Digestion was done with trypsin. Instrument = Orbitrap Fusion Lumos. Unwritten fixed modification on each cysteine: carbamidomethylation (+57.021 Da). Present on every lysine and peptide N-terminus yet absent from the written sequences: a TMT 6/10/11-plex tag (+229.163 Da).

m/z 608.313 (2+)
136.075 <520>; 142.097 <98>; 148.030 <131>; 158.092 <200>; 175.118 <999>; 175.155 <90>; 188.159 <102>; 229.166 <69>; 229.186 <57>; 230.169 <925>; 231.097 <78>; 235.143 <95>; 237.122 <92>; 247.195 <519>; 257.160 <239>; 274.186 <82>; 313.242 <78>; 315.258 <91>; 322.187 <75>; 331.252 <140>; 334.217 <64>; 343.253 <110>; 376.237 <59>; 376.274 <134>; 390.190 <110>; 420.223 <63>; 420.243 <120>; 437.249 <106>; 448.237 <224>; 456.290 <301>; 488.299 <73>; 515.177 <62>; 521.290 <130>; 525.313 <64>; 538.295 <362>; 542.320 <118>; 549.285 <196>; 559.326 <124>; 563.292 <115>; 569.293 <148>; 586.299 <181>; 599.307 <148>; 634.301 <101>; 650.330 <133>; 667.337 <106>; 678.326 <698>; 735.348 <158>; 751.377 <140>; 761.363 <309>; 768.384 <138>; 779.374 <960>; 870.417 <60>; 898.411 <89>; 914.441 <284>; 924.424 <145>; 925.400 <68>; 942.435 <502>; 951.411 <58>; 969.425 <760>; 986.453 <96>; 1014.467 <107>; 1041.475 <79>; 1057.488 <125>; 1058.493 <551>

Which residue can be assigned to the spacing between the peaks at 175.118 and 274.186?
A difference of 99.068 is observed; it matches valine (V), residue mass 99.068.

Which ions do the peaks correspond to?
175.118 is y_1 +R, 274.186 is y_2 +V, 437.249 is y_3 +Y, 538.295 is y_4 +T, 667.337 is y_5 +E, 768.384 is y_6 +T, 448.237 is b_1 +W(+31.99), 549.285 is b_2 +T, 678.326 is b_3 +E, 779.374 is b_4 +T, 942.435 is b_5 +Y, 158.092 is y_1-17, 257.160 is y_2-17, 420.223 is y_3-17, 761.363 is b_4-18, 924.424 is b_5-18, 420.243 is a_1, 521.290 is a_2, 650.330 is a_3, 751.377 is a_4, 914.441 is a_5, 599.307 is prec-18^2+, 231.097 is internal-TE, 136.075 is imm(Y), 230.169 is whole tag

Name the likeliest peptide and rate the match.
W(+31.99)TETYVR [fairly confident]

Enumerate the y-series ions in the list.
y1, y2, y3, y4, y5 and y6.

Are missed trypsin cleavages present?
No site was missed.

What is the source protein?
Eukaryotic translation initiation factor 3 subunit B (Eif3b, Q8JZQ9), residues 324 to 330.

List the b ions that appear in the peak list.
b1, b2, b3, b4 and b5.